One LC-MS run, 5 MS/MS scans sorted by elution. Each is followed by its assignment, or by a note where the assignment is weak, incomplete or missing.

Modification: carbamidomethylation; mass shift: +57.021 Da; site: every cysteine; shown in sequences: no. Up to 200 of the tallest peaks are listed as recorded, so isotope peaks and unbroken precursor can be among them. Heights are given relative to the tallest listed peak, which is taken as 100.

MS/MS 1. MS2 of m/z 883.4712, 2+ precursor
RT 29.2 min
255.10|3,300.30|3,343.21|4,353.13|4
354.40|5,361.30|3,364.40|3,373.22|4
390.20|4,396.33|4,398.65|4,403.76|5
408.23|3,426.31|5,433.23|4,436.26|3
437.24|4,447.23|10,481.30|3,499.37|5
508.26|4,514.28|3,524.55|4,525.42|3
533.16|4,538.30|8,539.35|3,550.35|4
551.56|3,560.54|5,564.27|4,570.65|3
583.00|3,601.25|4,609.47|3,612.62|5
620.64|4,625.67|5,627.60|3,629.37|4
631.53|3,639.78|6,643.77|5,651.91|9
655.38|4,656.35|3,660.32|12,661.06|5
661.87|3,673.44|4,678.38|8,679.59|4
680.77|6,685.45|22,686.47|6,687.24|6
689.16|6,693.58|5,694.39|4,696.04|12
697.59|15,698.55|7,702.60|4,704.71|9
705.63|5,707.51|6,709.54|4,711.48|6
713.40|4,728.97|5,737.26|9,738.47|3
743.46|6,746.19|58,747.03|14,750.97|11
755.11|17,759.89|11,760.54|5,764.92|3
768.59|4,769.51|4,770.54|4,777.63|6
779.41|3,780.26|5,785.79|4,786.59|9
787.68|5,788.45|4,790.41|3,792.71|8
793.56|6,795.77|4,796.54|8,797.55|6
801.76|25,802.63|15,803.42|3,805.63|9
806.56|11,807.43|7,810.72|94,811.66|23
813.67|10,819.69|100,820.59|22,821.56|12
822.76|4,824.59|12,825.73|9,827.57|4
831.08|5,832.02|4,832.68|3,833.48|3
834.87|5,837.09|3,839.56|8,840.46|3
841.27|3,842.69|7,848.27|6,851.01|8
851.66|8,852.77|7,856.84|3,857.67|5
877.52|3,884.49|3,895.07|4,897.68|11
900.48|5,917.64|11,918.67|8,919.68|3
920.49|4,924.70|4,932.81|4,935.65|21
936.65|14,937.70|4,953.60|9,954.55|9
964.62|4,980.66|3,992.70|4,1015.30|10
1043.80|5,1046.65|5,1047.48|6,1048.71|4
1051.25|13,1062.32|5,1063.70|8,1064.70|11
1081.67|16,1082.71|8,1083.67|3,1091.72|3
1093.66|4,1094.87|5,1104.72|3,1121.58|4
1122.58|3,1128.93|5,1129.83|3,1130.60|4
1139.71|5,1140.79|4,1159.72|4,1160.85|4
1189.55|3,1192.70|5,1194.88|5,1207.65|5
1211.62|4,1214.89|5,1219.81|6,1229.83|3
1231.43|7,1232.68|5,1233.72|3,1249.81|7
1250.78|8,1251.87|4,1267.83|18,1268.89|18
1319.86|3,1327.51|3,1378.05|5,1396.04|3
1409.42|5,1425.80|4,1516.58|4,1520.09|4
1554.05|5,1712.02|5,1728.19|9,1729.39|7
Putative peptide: LVSAKGEKELLIGNEK, carrying a calcium ion in place of two protons (+37.947 Da) at an undetermined site
Reliability: probable, 90%
Alternative assignments: nothing close
Peak labels: b3 = 300.30; y3 = 390.20; y4 = 447.23; b5-H2O = 481.30; b5 = 499.37; y6 = 673.44; b7 = 685.45; b7 iso1 = 686.47; b14^2 = 746.19; y7 = 786.59; y7 iso1 = 787.68; b8-NH3 = 796.54; b15^2 = 810.72; b8 = 813.67; y8 = 953.60; b9 = 980.66; y9-NH3 = 1064.70; y9 = 1081.67; y9 iso1 = 1082.71; b10 = 1093.66; y10-H2O = 1192.70; y11-NH3 = 1250.78; y11-NH3 iso1 = 1251.87; y11 = 1267.83; b12 = 1319.86

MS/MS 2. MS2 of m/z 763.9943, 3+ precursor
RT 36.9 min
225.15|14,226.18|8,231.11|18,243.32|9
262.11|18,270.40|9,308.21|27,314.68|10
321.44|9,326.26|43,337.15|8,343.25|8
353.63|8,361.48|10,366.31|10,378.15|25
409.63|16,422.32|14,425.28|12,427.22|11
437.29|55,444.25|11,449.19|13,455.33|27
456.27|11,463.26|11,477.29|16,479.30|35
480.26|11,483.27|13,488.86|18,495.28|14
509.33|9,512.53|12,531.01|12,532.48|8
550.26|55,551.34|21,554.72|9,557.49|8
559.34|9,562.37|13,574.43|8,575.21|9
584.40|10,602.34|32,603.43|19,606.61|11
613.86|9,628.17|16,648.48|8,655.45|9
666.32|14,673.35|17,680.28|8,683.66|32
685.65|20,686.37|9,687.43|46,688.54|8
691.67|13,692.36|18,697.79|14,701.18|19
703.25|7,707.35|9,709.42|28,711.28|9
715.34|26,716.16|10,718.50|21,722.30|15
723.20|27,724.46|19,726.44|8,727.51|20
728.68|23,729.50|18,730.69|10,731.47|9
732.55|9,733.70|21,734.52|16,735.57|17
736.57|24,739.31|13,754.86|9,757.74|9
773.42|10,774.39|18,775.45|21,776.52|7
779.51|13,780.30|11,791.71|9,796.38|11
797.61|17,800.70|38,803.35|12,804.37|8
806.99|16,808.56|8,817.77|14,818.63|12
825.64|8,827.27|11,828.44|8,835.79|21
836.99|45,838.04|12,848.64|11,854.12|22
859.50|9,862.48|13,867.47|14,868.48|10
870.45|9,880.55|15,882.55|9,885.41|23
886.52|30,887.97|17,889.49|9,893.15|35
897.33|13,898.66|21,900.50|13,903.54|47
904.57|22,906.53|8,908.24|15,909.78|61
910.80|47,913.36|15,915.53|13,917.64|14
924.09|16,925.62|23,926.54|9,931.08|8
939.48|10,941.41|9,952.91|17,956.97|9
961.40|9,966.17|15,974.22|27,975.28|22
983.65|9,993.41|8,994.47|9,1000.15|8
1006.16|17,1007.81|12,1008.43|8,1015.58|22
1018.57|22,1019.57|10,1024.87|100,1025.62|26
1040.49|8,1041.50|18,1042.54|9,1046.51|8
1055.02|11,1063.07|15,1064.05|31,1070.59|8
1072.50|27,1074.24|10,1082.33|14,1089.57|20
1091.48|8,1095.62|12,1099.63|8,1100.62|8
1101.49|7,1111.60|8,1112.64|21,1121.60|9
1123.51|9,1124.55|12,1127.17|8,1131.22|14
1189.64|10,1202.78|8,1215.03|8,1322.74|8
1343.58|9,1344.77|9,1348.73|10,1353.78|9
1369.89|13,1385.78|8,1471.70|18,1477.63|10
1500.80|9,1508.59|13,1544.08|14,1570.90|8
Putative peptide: unknown

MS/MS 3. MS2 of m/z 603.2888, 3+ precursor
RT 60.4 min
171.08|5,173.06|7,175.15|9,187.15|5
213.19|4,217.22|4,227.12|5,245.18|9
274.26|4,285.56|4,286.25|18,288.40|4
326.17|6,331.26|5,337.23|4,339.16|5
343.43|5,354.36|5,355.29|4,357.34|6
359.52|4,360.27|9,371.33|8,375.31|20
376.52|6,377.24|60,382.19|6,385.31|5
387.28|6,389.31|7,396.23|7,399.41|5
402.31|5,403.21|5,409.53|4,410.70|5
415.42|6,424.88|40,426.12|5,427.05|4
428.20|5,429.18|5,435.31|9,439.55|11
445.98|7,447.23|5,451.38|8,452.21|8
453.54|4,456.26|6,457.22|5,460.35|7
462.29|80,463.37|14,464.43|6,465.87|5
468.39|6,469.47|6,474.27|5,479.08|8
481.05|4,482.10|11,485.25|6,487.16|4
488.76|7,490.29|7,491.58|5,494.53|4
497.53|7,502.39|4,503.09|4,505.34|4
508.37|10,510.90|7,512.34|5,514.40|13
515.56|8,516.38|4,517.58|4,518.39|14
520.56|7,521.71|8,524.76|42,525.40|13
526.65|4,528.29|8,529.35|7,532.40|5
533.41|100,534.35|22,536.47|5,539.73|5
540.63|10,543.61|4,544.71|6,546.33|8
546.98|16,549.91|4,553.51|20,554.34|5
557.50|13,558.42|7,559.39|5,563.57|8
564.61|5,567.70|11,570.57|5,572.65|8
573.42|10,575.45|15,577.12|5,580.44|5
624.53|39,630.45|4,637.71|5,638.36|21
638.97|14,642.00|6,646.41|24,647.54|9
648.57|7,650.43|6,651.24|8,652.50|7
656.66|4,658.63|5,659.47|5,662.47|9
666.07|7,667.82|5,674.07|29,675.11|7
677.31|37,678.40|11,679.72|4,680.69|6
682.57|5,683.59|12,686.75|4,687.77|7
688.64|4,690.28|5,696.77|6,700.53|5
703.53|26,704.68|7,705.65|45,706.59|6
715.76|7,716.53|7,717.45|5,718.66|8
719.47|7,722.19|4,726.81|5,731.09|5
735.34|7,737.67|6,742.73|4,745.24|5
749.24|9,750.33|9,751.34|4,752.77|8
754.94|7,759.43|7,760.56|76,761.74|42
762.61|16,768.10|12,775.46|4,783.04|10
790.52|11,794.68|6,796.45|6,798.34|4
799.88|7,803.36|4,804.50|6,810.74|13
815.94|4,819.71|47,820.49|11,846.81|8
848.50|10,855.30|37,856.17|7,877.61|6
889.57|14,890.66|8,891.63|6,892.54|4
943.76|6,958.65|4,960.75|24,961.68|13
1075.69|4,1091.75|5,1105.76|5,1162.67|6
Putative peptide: VADLGPAADAEGGLASTVR plus a calcium ion in place of two protons (+37.947 Da), site not determined
Reliability: probable, 90%
Alternative assignments: nothing close
Peak labels: y1 = 175.15; y2 = 274.26; b3 = 286.25; a4 = 371.33; y3 = 375.31; b4 = 399.41; b9^2 = 424.88; y4 = 462.29; y4 iso1 = 463.37; b11^2 = 524.76; y5 = 533.41; y5 iso1 = 534.35; b12^2 or b6 = 553.51; y11^2 = 557.50; b7 = 624.53; b14^2 = 638.36; y6 = 646.41; y6 iso1 = 647.54; b15^2 = 674.07; y14^2 = 677.31; y7 = 703.53; y7 iso1 = 704.68; y15^2 = 705.65; y8 = 760.56; y8 iso1 = 761.74; b17^2 = 768.10; y17^2 = 819.71; b9 = 848.50; y18^2 = 855.30; y9 = 889.57; y9 iso1 = 890.66; y10 = 960.75; y10 iso1 = 961.68

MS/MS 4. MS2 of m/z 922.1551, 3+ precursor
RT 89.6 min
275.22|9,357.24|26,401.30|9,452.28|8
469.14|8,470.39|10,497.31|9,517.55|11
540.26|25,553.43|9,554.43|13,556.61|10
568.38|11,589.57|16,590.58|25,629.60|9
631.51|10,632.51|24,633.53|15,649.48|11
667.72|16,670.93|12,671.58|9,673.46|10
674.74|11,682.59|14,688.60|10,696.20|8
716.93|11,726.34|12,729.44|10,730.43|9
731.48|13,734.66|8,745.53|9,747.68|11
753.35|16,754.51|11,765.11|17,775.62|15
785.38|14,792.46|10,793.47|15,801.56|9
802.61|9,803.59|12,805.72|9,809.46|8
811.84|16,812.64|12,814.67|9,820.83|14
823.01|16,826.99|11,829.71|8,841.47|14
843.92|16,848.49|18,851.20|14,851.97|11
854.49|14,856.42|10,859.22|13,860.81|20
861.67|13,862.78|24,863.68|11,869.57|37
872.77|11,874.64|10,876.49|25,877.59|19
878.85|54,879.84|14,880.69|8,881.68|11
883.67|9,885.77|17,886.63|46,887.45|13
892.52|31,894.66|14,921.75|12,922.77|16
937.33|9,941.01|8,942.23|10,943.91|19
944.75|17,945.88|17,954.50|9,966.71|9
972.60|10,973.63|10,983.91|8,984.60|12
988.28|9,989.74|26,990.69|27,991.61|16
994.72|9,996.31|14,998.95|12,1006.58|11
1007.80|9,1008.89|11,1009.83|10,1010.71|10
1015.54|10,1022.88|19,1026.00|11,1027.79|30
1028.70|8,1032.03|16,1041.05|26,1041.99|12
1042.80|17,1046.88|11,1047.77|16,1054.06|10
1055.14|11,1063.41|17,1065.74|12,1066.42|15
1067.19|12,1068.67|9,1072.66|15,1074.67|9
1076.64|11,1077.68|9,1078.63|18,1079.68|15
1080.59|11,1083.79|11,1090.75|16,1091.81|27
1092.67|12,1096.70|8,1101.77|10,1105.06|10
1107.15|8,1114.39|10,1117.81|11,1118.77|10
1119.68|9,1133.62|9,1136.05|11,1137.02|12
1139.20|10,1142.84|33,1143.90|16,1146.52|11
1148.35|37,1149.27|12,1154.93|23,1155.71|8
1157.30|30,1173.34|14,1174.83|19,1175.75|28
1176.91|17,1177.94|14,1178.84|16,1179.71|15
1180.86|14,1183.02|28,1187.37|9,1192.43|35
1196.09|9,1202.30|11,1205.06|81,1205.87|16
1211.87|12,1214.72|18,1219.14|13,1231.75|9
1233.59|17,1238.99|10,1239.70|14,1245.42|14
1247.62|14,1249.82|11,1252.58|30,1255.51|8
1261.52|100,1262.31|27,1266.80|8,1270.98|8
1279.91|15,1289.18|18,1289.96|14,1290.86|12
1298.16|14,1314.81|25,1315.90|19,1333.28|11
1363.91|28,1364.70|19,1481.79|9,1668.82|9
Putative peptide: VAEGTQVLELPFKGDDITMVLILPK plus a calcium ion in place of two protons (+37.947 Da), site not determined
Reliability: probable, 90%
Alternative assignments: nothing close
Peak labels: y3 or b4 = 357.24; y4 = 470.39; y6 = 682.59; b16^2 = 869.57; y9 = 1027.79; y9 iso1 = 1028.70; b10 = 1078.63; b10 iso1 = 1079.68; b20^2 = 1091.81; y10 = 1142.84; y10 iso1 = 1143.90; b21^2 = 1148.35; b11 = 1175.75; b11 iso1 = 1176.91; y21^2 or b22^2 = 1205.06; b23^2 = 1261.52; y12 = 1314.81; y12 iso1 = 1315.90; y24^2 = 1333.28

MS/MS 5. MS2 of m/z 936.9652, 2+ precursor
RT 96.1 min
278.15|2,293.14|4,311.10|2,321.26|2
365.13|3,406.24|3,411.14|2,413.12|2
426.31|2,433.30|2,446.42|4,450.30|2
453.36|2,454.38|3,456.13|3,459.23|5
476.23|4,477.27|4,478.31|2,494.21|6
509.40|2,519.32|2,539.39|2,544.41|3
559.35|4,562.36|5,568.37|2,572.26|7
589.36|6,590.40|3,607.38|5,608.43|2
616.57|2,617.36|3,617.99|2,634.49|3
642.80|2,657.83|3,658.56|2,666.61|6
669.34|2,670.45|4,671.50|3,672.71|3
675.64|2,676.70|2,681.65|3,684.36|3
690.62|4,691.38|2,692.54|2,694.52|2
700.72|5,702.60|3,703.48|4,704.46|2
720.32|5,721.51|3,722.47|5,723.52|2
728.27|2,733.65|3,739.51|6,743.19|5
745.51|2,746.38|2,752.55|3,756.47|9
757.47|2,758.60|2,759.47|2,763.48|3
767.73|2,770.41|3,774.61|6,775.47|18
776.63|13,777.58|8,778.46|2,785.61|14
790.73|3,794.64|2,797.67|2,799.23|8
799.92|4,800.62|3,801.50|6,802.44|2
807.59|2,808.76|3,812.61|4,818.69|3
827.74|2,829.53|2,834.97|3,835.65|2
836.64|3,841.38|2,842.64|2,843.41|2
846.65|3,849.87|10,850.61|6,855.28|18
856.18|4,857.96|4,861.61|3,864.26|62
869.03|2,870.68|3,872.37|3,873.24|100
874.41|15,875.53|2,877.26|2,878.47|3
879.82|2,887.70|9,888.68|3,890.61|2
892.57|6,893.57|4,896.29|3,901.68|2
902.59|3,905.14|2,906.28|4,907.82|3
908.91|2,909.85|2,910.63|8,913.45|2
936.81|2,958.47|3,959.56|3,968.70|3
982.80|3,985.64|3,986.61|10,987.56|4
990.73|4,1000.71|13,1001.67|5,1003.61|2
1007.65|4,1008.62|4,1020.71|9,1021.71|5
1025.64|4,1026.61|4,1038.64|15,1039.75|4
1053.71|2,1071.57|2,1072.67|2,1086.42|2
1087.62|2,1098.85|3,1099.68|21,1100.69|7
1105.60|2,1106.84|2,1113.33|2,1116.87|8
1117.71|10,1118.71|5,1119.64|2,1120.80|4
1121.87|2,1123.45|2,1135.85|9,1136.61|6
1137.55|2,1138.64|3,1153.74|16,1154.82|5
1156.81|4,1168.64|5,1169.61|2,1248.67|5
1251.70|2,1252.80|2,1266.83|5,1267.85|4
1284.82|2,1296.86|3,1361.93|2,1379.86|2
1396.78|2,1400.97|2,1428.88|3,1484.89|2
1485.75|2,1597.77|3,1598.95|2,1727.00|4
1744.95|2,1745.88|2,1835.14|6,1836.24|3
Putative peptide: SNYELIDILSQLGIEK with a calcium ion in place of two protons (+37.947 Da) (unlocalised)
Reliability: probable, 90%
Alternative assignments: nothing close
Peak labels: y4 = 446.42; b4-H2O = 476.23; b4-NH3 = 477.27; b5-H2O = 589.36; b5 = 607.38; b5 iso1 = 608.43; b6-NH3 = 703.48; b6-NH3 iso1 = 704.46; y7 = 774.61; y8-NH3 = 870.68; b7 = 873.24; b7 iso1 = 874.41; y8 = 887.70; y8 iso1 = 888.68; y9-H2O = 982.80; b8 = 986.61; b8 iso1 = 987.56; y9 = 1000.71; y9 iso1 = 1001.67; b9 = 1099.68; b9 iso1 = 1100.69; y10 = 1153.74; y10 iso1 = 1154.82; b10-H2O = 1168.64; y11 = 1266.83; y11 iso1 = 1267.85; b13 = 1484.89; b13 iso1 = 1485.75; b15 = 1727.00

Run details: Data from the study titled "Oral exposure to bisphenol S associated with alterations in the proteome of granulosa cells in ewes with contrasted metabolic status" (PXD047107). organism=Ovis aries. The sample: strain: Ile-de-France; material: granulosa cells from preovulatory follicles; fraction: gel band 2. Enzyme used for proteolysis: trypsin. Instrument used: LTQ Orbitrap Velos. Low-resolution MS/MS; allow 0.5 m/z on fragment masses.